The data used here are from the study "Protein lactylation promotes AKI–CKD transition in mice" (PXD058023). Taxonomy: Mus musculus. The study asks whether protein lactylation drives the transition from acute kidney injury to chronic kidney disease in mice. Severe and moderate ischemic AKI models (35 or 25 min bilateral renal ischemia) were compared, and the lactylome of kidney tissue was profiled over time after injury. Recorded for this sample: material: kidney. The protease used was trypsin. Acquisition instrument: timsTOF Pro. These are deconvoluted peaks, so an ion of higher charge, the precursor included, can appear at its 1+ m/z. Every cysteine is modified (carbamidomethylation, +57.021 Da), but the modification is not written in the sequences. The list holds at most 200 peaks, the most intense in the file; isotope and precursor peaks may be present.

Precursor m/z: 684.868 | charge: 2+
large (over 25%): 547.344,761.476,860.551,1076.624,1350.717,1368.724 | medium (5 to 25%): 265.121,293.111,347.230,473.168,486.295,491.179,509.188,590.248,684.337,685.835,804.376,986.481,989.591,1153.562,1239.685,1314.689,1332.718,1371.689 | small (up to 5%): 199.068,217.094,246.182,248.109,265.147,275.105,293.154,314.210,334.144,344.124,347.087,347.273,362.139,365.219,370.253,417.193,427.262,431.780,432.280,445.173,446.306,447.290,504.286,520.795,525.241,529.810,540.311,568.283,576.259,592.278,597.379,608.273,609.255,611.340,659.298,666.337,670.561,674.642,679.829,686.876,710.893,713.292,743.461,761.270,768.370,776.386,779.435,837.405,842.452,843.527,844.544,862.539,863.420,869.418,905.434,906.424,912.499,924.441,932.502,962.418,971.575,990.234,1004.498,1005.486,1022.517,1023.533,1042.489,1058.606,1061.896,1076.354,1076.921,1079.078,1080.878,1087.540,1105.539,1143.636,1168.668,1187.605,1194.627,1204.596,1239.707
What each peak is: 246.182 -> y2 | 347.230 -> y3 | 446.306 -> y4 | 547.344 -> y5 | 761.476 -> y6 | 860.551 -> y7 | 989.591 -> y8 | 1076.624 -> y9 | 1239.685 -> y10 | 293.111 -> b2 | 509.188 -> b4 | 1022.517 -> b8 | 743.461 -> y6-H2O | 843.527 -> y7-NH3 | 971.575 -> y8-H2O | 486.295 -> y8-H2O(2+) | 1058.606 -> y9-H2O | 529.810 -> y9-H2O(2+) | 611.340 -> y10-H2O(2+) | 275.105 -> b2-H2O | 362.139 -> b3-H2O | 491.179 -> b4-H2O | 590.248 -> b5-H2O | 804.376 -> b6-H2O | 905.434 -> b7-H2O | 906.424 -> b7-NH3 | 1004.498 -> b8-H2O | 1005.486 -> b8-NH3 | 1105.539 -> b9-H2O | 1204.596 -> b10-H2O | 265.121 -> a2 | 1368.724 -> p | 314.210 -> VK[hydroxyisobutyryl] internal
Top candidate: EYSEVK[hydroxyisobutyryl]TVTVK 0.90
Modifications: hydroxyisobutyrylation on K6 | Formula: C61H101N13O22 | Calculated monoisotopic mass: 1367.7184 Da | From protein: Retinal dehydrogenase 2 (Aldh1a2, Q62148) | Taxon: Mus musculus | Order not fixed by the main ion series: V10-K11